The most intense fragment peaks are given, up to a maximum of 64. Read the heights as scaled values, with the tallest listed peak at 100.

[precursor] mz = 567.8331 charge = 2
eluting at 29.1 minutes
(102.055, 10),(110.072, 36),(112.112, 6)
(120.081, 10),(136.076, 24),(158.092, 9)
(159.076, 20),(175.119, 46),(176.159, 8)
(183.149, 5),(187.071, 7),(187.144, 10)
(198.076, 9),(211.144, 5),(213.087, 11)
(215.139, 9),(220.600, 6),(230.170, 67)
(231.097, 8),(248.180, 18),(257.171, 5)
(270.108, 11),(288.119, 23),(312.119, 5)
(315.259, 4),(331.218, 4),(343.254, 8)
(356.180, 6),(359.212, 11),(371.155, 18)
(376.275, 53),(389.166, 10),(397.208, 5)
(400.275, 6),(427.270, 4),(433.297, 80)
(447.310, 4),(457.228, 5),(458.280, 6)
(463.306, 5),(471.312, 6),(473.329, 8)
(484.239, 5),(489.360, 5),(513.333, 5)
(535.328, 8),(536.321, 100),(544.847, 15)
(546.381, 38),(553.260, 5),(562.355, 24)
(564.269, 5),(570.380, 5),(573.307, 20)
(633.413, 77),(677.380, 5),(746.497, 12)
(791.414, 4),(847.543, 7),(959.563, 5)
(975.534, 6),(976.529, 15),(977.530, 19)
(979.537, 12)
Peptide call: TGETLSLGK(tmt)
ID confidence: 0.99
Other candidates: n/a
Molecular formula: C46[13C]4H88N11[15N]O17; Theoretical neutral mass: 1133.6495 Da; Precursor mass error: +1.9 ppm; Matched intensity: 43%; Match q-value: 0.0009
Annotated peaks: 376.275 (y1), 433.297 (y2), 546.381 (y3), 633.413 (y4), 746.497 (y5), 847.543 (y6), 159.076 (b2), 288.119 (b3), 389.166 (b4), 959.563 (y7-NH3), 270.108 (b3-H2O), 371.155 (b4-H2O), 484.239 (b5-H2O), 102.055 (Imm-E), 230.170 (tag ion)

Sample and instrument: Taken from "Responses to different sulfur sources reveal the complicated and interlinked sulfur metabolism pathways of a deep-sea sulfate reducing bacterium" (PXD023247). The specimen is from Oceanidesulfovibrio marinus. Experimental condition: run type: fraction series; strain: CS1; material: cells. Protease: trypsin. Acquisition: HCD on Q Exactive Plus.